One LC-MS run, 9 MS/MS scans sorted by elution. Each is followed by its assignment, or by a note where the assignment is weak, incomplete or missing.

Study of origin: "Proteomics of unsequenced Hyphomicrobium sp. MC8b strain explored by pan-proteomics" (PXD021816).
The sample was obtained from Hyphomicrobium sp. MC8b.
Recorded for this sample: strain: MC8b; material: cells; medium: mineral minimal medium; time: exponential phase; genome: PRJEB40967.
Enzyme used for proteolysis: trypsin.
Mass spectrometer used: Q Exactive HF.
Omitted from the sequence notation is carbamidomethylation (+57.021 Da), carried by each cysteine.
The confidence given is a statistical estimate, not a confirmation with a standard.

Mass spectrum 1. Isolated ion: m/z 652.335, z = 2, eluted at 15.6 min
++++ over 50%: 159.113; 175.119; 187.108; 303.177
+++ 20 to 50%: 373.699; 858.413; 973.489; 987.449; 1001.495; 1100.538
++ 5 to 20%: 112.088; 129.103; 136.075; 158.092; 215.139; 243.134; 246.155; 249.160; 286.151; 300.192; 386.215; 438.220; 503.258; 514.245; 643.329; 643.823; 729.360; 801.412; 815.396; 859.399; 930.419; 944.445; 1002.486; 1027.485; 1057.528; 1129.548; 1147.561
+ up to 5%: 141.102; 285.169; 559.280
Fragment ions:
175.119 y1 +R
303.177 y2 +Q
503.258 y4 +AE
373.699 y6++ +SR
438.220 y7++ +E
559.280 y9++ +LE
187.108 b2 +SV
300.192 b3 +L
801.412 b7
1001.495 b9 +AE
1129.548 b10 +Q
158.092 y1-NH3
285.169 y2-H2O
286.151 y2-NH3
729.360 y6-NH3
858.413 y7-NH3
987.449 y8-NH3
1100.538 y9-NH3
159.113 a2
973.489 a9
643.329 prec-H2O++
643.823 prec-NH3++
215.139 internal-LE-CO
243.134 internal-LE
112.088 immonium R-NH3
Peptide: SVLEESRAEQR (almost certain, 99%)
Modified residues: none

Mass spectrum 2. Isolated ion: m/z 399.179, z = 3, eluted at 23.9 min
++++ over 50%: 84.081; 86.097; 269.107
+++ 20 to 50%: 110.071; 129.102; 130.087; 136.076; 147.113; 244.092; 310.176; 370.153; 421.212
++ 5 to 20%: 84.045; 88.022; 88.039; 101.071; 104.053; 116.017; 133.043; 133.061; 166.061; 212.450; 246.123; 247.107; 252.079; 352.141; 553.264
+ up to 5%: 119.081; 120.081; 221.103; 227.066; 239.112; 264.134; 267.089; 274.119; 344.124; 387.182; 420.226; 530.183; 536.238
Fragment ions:
147.113 y1 +K
310.176 y2 +Y
553.264 y4 +DQ
269.107 b2 +MH
370.153 b3 +T
530.183 b4 +C
129.102 y1-H2O
130.087 y1-NH3
420.226 y3-H2O
421.212 y3-NH3
536.238 y4-NH3
352.141 b3-H2O
221.103 internal-HT-H2O
239.112 internal-HT
244.092 internal-DQ
274.119 internal-CL
84.045 immonium Q-NH3
84.081 immonium K-NH3
86.097 immonium L/I
88.039 immonium D
101.071 immonium Q
104.053 immonium M
110.071 immonium H
133.043 immonium C(cam)
136.076 immonium Y
Peptide: MHTCLDQYK (almost certain, 99%)
Modified residues: only the fixed ones | Source protein: Uncharacterized protein (HYPDE_33988, N0BED5)

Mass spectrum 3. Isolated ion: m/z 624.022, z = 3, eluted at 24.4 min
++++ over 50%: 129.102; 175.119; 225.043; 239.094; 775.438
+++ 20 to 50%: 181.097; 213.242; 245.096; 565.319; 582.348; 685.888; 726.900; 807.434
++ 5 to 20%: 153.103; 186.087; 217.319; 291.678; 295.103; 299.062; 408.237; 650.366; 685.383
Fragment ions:
175.119 y1 +R
582.348 y5
291.678 y5++
685.383 y14++
807.434 y16++ +PM[+15.9949]
129.102 b2++ +KK
565.319 y5-NH3
775.438 y16-CH4SO++
408.237 internal-PPGR
685.888 y14++ 13C
Peptide: KKPM[+15.9949]AGFIAGVTAPPGRR (about even, 60%)

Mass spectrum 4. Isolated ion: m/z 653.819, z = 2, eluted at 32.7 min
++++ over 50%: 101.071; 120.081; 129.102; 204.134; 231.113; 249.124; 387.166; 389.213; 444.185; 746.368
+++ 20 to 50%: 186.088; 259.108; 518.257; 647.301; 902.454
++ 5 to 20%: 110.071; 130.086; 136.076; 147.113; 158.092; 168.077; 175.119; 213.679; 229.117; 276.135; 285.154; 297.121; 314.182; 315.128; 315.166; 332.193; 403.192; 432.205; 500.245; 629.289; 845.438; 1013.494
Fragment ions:
147.113 y1 +K
204.134 y2 +G
332.193 y3 +Q
389.213 y4 +G
518.257 y5 +E
647.301 y6 +E
746.368 y7 +V
845.438 y8 +V
902.454 y9 +G
129.102 y1-H2O
130.086 y1-NH3
314.182 y3-H2O
315.166 y3-NH3
500.245 y5-H2O
629.289 y6-H2O
1013.494 y10-NH3
259.108 b2-H2O
387.166 b3-H2O
444.185 b4-H2O
249.124 a2
158.092 internal-QG-CO
186.088 internal-QG
229.117 internal-VE
276.135 internal-FQ
285.154 internal-QGV
297.121 internal-EGQ-H2O
315.128 internal-EGQ
101.071 immonium Q
120.081 immonium F
Peptide: EFQGVVEEGQGK (almost certain, 99%)
Modified residues: none | Source protein: Small ribosomal subunit protein bS6 (rpsF, N0B683)

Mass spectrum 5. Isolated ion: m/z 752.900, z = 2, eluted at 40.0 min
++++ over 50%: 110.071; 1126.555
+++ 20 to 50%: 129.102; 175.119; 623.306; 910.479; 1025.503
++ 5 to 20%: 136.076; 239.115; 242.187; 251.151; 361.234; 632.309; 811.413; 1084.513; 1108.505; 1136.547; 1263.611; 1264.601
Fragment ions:
175.119 y1 +R
811.413 y7
910.479 y8 +V
1025.503 y9 +D
1126.555 y10 +T
1263.611 y11 +H
632.309 y11++
242.187 b2 +KL
623.306 y11-H2O++
361.234 b3-H2O
239.115 internal-HT
251.151 internal-LH
110.071 immonium H
136.076 immonium Y
Peptide: KLHTDVSYLAAMR (almost certain, 99%)
Modified residues: none

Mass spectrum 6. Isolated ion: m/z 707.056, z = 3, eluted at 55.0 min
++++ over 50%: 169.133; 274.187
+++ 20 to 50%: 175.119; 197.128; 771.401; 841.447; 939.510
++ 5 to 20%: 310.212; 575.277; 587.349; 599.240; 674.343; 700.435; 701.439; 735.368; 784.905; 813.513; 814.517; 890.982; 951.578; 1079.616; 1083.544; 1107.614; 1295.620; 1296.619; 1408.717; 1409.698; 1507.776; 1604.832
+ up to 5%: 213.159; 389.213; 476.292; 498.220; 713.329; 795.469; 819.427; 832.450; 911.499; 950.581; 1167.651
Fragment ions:
175.119 y1 +R
274.187 y2 +V
389.213 y3 +D
575.277 y5 +GE
674.343 y6 +V
771.401 y7 +P
1083.544 y11
735.368 y14++ +TRE
310.212 internal-PVI
498.220 internal-PVGED
Peptide: AGVPVIITREPGGTPVGEDVR (highly likely, 90%)
Modified residues: none

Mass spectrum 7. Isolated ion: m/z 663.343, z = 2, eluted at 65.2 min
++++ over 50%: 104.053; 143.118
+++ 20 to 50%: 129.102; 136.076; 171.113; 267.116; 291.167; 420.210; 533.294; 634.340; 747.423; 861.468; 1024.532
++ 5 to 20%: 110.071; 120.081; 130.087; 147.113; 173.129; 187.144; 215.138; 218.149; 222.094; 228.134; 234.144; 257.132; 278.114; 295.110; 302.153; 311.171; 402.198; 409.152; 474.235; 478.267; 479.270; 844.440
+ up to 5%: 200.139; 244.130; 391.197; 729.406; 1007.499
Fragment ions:
147.113 y1 +K
234.144 y2 +S
291.167 y3 +G
420.210 y4 +E
533.294 y5 +L
634.340 y6 +T
747.423 y7 +L
861.468 y8 +N
1024.532 y9 +Y
171.113 b2 +GL
302.153 b3 +M
129.102 y1-H2O
130.087 y1-NH3
402.198 y4-H2O
844.440 y8-NH3
1007.499 y9-NH3
143.118 a2
187.144 internal-LT-CO
200.139 internal-NL-CO
215.138 internal-LT
228.134 internal-NL
267.116 internal-MY-CO
278.114 internal-YN
295.110 internal-MY
391.197 internal-YNL
409.152 internal-MYN
104.053 immonium M
136.076 immonium Y
Peptide: GLMYNLTLEGSK (almost certain, 99%)
Modified residues: none

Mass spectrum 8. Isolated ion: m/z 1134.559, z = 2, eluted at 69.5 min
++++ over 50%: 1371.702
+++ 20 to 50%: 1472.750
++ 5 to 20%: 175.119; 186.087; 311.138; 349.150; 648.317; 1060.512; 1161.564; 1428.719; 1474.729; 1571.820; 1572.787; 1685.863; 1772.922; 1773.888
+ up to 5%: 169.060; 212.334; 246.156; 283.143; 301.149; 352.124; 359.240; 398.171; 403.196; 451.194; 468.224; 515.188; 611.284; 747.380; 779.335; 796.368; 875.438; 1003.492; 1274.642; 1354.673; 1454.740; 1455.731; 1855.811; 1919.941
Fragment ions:
175.119 y1 +R
246.156 y2 +A
359.240 y3 +I
648.317 y5 +CE
747.380 y6 +V
875.438 y7 +Q
1003.492 y8 +Q
1060.512 y9 +G
1161.564 y10 +T
1274.642 y11 +I
1371.702 y12 +P
1472.750 y13 +T
1571.820 y14 +V
1685.863 y15 +N
186.087 b2 +GQ
349.150 b3 +Y
796.368 b7
1354.673 y12-NH3
1454.740 y13-H2O
1455.731 y13-NH3
169.060 b2-NH3
779.335 b7-NH3
283.143 internal-YF-CO
301.149 internal-SNV
311.138 internal-YF
398.171 internal-YFS
Peptide: GQYFSNVTPITGQQVCEIAR (almost certain, 99%)
Modified residues: only the fixed ones | Source protein: Aldehyde dehydrogenase (SAMN04488557_0394, A0A1I7MV16)

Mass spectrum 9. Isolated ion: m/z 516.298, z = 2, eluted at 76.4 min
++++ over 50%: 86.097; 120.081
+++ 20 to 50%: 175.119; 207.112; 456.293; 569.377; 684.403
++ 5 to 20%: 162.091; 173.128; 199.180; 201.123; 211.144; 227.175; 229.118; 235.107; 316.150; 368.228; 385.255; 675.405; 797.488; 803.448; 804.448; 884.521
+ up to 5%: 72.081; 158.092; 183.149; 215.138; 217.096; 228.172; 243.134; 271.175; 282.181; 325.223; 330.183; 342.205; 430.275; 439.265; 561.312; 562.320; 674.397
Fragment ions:
175.119 y1 +R
385.255 y3 +PL
456.293 y4 +A
569.377 y5 +L
684.403 y6 +D
797.488 y7 +I
884.521 y8 +S
235.107 b2 +FS
158.092 y1-NH3
271.175 y2-NH3
368.228 y3-NH3
439.265 y4-NH3
217.096 b2-H2O
330.183 b3-H2O
207.112 a2
173.128 internal-SI-CO
183.149 internal-PL-CO
201.123 internal-SI
211.144 internal-PL
229.118 internal-ID
282.181 internal-LAP
316.150 internal-SID
86.097 immonium L/I
120.081 immonium F
Peptide: FSIDLAPLR (highly likely, 90%)
Modified residues: none